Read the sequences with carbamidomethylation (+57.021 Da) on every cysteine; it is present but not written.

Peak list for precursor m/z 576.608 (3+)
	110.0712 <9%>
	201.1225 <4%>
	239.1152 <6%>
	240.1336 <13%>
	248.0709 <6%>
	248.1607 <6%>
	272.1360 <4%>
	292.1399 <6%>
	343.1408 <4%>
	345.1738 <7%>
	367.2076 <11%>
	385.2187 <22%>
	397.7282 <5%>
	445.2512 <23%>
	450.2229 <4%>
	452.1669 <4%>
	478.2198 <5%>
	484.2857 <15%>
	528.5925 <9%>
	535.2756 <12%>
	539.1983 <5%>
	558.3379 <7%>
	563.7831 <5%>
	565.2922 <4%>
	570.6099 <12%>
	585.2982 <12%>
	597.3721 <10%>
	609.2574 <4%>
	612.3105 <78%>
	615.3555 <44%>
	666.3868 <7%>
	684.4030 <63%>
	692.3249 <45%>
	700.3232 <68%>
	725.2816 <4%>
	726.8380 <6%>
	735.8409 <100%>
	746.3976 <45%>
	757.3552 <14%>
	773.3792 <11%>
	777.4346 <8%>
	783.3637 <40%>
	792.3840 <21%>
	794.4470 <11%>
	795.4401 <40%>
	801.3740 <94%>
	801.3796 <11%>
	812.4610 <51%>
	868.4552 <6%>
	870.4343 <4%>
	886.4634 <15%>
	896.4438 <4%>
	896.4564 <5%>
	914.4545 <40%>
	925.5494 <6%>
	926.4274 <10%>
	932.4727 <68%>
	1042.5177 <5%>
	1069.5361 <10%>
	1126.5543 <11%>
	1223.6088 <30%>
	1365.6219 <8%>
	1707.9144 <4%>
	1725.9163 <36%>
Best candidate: GSLSCPGHWMGLGVNR (secure, 99%)
Modifications: only the fixed ones
Chemical formula: C73H114N24O21S2
Neutral mass: 1726.802 Da
Order not shown by the fragments: G1-S2, G13-R16
Annotation:
imm(H)	110.0712
internal SL	201.1225
b3-H2O+	240.1336
internal SC	248.0709
y2-NH3+	272.1360
internal PGH	292.1399
b4+	345.1738
y4+	445.2512
internal PGHW	478.2198
y14+++	528.5925
y9++	535.2756
y5+	558.3379
y10++	563.7831
p-H2O+++	570.6099
internal PGHWM	609.2574
y11++	612.3105
y6+	615.3555
y12++	692.3249
y13-H2O++	726.8380
y13++	735.8409
y7+	746.3976
y14++	792.3840
y8+	932.4727
y9+	1069.5361
y10+	1126.5543
y11+	1223.6088

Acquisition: Source species: Sus scrofa domesticus. Sample conditions: material: spermatozoa. The enzyme used for digestion was trypsin. Mass spectrometer: TripleTOF 5600.